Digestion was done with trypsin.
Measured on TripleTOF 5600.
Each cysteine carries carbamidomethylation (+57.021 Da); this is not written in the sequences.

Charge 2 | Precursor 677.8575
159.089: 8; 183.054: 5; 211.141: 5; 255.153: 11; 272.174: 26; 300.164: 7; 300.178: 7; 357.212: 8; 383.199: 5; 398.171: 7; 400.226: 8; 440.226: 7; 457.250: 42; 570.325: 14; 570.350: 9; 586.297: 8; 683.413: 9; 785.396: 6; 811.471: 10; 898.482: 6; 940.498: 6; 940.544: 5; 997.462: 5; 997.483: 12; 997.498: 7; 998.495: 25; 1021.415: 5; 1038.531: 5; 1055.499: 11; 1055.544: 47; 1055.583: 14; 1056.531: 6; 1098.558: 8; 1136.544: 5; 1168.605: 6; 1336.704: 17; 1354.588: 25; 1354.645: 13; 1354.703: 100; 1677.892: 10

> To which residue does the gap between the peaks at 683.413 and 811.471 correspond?
Between the peaks lies a gap of 128.058, matching glutamine (Q), for which the residue mass is 128.059.

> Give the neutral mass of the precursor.
Neutral mass: 1353.700 Da; formula: (m/z − 1.00728) × 2.

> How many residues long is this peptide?
Residues: 11.

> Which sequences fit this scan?
WIDEQLLGPQR
Conf.: 0.99
Alternatives: none

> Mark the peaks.
mz,ion
400.23,y3
457.25,y4
570.33,y5
683.41,y6
811.47,y7
940.54,y8
1055.54,y9
1168.61,y10
300.16,b2
785.40,b6
898.48,b7
383.20,y3-NH3
440.23,y4-NH3
1038.53,y9-NH3
272.17,a2
1354.70,precursor
159.09,imm W
1056.53,y9 isotope

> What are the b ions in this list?
b2, b6 and b7.

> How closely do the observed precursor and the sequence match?
Computed m/z 677.8593, giving -2.7 ppm error.

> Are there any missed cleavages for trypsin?
Zero missed sites.

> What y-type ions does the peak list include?
y3, y4, y5, y6, y7, y8, y9 and y10.